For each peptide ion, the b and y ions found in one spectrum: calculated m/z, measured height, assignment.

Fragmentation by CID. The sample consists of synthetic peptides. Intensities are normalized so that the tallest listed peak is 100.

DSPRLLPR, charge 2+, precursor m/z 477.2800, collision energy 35
-----
175.119:1 <y1>
272.172:2 <y2>
376.250:4 <y6 2+>
419.767:100 <y7 2+>
498.340:2 <y4>
682.388:3 <b6>
-----

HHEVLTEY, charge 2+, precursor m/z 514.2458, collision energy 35
-----
182.081:53 <y1>
275.125:2 <b2>
308.664:1 <b5 2+>
311.124:15 <y2>
359.188:5 <b6 2+>
404.168:8 <b3>
412.171:42 <y3>
423.709:100 <b7 2+>
503.236:16 <b4>
525.255:10 <y4>
616.320:64 <b5>
624.324:5 <y5>
717.368:28 <b6>
846.410:48 <b7>
-----

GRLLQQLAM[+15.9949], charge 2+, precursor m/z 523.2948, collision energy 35
-----
166.053:29 <y1>
214.130:3 <b2>
237.090:35 <y2>
327.214:2 <b3>
350.174:16 <y3>
405.253:4 <b7 2+>
440.298:36 <b4>
478.233:23 <y4>
568.357:30 <b5>
606.292:12 <y5>
696.415:21 <b6>
719.376:2 <y6>
809.499:62 <b7>
832.460:4 <y7>
880.536:100 <b8>
-----

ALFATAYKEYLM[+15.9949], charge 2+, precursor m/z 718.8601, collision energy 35
-----
279.137:15 <y2>
332.197:9 <b3>
403.234:9 <b4>
442.201:8 <y3>
504.282:11 <b5>
517.747:2 <y8 2+>
553.265:3 <y9 2+>
571.243:9 <y4>
575.319:30 <b6>
579.795:3 <b10 2+>
626.800:15 <y10 2+>
636.337:5 <b11 2+>
699.338:32 <y5>
738.382:16 <b7>
862.401:100 <y6>
866.477:6 <b8>
933.439:43 <y7>
995.520:14 <b9>
1034.486:36 <y8>
1105.523:14 <y9>
1158.583:39 <b10>
1252.592:5 <y10>
1271.667:72 <b11>
-----

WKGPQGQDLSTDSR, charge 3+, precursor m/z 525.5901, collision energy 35
-----
235.132:46 <b4 2+>
262.151:38 <y2>
299.161:4 <b5 2+>
315.182:17 <b2>
377.178:12 <y3>
449.214:21 <b8 2+>
478.226:29 <y4>
489.728:12 <y9 2+>
505.756:29 <b9 2+>
549.272:8 <b10 2+>
565.258:100 <y5>
597.314:12 <b5>
630.794:38 <y12 2+>
657.310:54 <b12 2+>
678.342:21 <y6>
694.842:25 <y13 2+>
700.826:4 <b13 2+>
793.369:21 <y7>
897.421:4 <b8>
-----